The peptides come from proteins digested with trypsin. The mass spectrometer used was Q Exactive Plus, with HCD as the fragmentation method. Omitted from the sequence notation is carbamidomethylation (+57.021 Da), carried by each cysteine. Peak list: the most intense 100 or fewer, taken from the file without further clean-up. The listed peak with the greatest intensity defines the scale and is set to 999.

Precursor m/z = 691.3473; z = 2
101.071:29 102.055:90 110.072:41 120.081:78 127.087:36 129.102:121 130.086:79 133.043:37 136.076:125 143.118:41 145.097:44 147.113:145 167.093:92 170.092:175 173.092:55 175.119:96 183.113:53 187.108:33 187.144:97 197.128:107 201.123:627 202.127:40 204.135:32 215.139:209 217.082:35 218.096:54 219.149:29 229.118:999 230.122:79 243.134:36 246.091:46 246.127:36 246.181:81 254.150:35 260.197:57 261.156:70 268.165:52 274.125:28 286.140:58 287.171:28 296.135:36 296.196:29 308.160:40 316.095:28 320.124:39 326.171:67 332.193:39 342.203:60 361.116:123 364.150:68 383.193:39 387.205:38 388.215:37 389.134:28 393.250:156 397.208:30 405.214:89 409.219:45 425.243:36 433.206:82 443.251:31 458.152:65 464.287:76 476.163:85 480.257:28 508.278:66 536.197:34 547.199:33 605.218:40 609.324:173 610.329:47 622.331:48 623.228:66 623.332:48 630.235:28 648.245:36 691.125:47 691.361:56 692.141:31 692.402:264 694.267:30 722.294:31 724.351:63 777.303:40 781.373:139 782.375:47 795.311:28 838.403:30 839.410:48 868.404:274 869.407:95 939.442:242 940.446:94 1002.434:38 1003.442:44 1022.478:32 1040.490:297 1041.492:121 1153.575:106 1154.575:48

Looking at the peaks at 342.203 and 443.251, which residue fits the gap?
They sit 101.048 apart, and that matches threonine (T) (residue mass 101.048).

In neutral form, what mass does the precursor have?
The calculation (m/z − 1.00728) × 2 returns 1380.680 Da.

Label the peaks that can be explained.
| m/z | ion |
|---|---|
| 147.113 | y1 +K |
| 246.181 | y2 +V |
| 393.250 | y3 +F |
| 508.278 | y4 +D |
| 609.324 | y5 +T |
| 724.351 | y6 +D |
| 781.373 | y7 +G |
| 868.404 | y8 +S |
| 939.442 | y9 +A |
| 1040.490 | y10 +T |
| 1153.575 | y11 +I |
| 229.118 | b2 +VE |
| 342.203 | b3 +I |
| 443.251 | b4 +T |
| 129.102 | y1-H2O |
| 130.086 | y1-NH3 |
| 1022.478 | y10-H2O |
| 425.243 | b4-H2O |
| 201.123 | a2 |
| 145.097 | int(TA-CO) |
| 173.092 | int(TA) |
| 187.144 | int(IT-CO) |
| 197.128 | int(IT-H2O) |
| 215.139 | int(IT) |
| 217.082 | int(DT) |
| 243.134 | int(EI) |
| 364.150 | int(TDF) |
| 102.055 | E immonium |
| 120.081 | F immonium |
| 202.127 | a2 M+1 |
| 230.122 | b2 M+1 |
| 610.329 | y5 M+1 |
| 782.375 | y7 M+1 |
| 869.407 | y8 M+1 |
| 940.446 | y9 M+1 |
| 1041.492 | y10 M+1 |
| 1154.575 | y11 M+1 |

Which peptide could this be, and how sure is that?
VEITASGDTDFVK
Probability: 0.99

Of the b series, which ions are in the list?
b2, b3 and b4.